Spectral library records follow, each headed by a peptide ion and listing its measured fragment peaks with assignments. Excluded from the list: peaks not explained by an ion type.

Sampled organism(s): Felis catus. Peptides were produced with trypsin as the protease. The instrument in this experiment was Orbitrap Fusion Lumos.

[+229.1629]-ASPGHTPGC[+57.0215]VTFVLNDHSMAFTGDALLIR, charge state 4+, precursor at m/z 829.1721
110.071 809 <immonium H>
120.080 141 <immonium F>
175.118 403 <y1>
230.170 288 <cleaved tag>
249.123 100 <int(TF)>
288.202 999 <y2>
315.112 323 <int(PGC[+57.0215])>
340.189 391 <b5++>
381.708 104 <b6-H2O++>
388.239 403 <b2>
390.713 396 <b6++>
414.182 96 <int(PGC[+57.0215]V)>
514.316 110 <a4>
542.312 913 <b4>
585.407 505 <y5>
638.818 287 <b11-H2O++>
651.375 175 <a5>
679.371 421 <b5>
707.362 102 <y13-H2O++>
712.352 174 <b12-H2O++>
752.424 172 <a6>
757.454 133 <y7>
761.887 139 <b13-H2O++>
770.895 113 <b13++>
780.417 404 <b6>
858.500 323 <y8>
1005.569 444 <y9>
1061.038 153 <y19++>
1076.605 385 <y10>
1207.644 475 <y11>
1267.628 118 <y23++>
1294.676 585 <y12>
1431.731 263 <y13>
1546.759 138 <y14>
1660.808 156 <y15>
1773.885 175 <y16>
Probability: 99%

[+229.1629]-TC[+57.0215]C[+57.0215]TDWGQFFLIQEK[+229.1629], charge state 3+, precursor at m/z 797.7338
120.081 707 <immonium F>
159.092 200 <immonium W>
230.170 764 <cleaved tag>
376.276 532 <y1>
505.319 285 <y2>
616.348 154 <y3-NH3>
633.378 468 <y3>
746.460 466 <y4>
859.543 200 <y5>
867.354 999 <b5>
1053.433 206 <b6>
1110.453 180 <b7>
1238.514 340 <b8>
1385.588 181 <b9>
Probability: 99%